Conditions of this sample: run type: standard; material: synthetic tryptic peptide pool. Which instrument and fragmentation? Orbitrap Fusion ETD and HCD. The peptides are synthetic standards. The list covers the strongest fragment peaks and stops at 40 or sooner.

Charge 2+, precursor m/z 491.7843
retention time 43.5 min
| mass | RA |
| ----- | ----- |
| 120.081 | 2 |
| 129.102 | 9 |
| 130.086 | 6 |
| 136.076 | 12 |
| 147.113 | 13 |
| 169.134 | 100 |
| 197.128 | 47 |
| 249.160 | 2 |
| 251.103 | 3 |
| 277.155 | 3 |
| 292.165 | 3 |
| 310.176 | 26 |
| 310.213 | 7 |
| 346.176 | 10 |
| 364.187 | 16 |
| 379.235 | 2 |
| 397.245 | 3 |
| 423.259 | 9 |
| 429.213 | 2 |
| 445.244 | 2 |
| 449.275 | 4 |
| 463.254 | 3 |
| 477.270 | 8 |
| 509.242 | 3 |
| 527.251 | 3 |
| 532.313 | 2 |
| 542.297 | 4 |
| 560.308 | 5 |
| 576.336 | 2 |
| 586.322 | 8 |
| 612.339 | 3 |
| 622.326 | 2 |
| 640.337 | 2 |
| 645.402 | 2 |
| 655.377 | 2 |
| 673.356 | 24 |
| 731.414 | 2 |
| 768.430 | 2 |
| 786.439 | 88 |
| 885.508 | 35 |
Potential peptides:
* PVLSYLYK	confident, 99%
Modified residues: none
Molecular formula: C49H75N9O12
Calculated monoisotopic mass: 981.5535 Da
Error: +0.5 ppm
Observed mass: 981.554 Da
Identified fragments:
129.102 → y1-H2O
130.086 → y1-NH3
136.076 → Imm-Y
147.113 → y1
169.134 → a2
197.128 → b2
249.160 → internal-YL-CO
251.103 → internal-SY
277.155 → internal-YL
292.165 → y2-H2O
310.176 → y2
310.213 → b3
346.176 → internal-LSY-H2O
364.187 → internal-LSY
379.235 → b4-H2O
397.245 → b4
423.259 → y3
463.254 → internal-VLSY
477.270 → internal-LSYL
527.251 → internal-SYLY
532.313 → a5
542.297 → b5-H2O
560.308 → b5
586.322 → y4
655.377 → b6-H2O
673.356 → y5
768.430 → y6-H2O
786.439 → y6
885.508 → y7